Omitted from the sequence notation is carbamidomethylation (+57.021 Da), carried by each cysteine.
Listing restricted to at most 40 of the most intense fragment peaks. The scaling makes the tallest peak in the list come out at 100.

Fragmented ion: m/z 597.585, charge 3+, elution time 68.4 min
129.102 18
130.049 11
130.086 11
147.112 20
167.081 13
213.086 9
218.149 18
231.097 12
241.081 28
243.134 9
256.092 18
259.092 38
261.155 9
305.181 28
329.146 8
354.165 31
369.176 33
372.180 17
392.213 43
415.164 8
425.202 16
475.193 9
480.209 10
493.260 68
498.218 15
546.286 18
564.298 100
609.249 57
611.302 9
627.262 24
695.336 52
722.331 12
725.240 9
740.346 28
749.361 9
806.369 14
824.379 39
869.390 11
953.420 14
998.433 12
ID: EELAS(ph)DLEEMATSSAK 99%
PTMs: phosphorylation on S5
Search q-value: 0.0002
Source protein: Nucleolar protein 56 (Nop56, Q9D6Z1)
Location: 509-524
Organism: Mus musculus
Marked peaks: 147.112 [y_1 +K] | 218.149 [y_2 +A] | 305.181 [y_3 +S] | 392.213 [y_4 +S] | 493.260 [y_5 +T] | 564.298 [y_6 +A] | 695.336 [y_7 +M] | 824.379 [y_8 +E] | 953.420 [y_9 +E] | 259.092 [b_2 +EE] | 725.240 [b_6] | 129.102 [y_1-18] | 130.086 [y_1-17] | 546.286 [y_6-18] | 806.369 [y_8-18] | 241.081 [b_2-18] | 354.165 [b_3-18] | 425.202 [b_4-18] | 627.262 [b_6-98] | 740.346 [b_7-98] | 869.390 [b_8-98] | 998.433 [b_9-98] | 231.097 [a_2] | 243.134 [internal EL]

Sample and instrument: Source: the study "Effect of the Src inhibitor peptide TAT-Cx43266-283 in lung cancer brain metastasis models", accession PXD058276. Species sampled: Mus musculus. Sample details: extract: phosphopeptides (titanium dioxide enrichment). Proteins were proteolysed with trypsin. Source instrument: Q Exactive.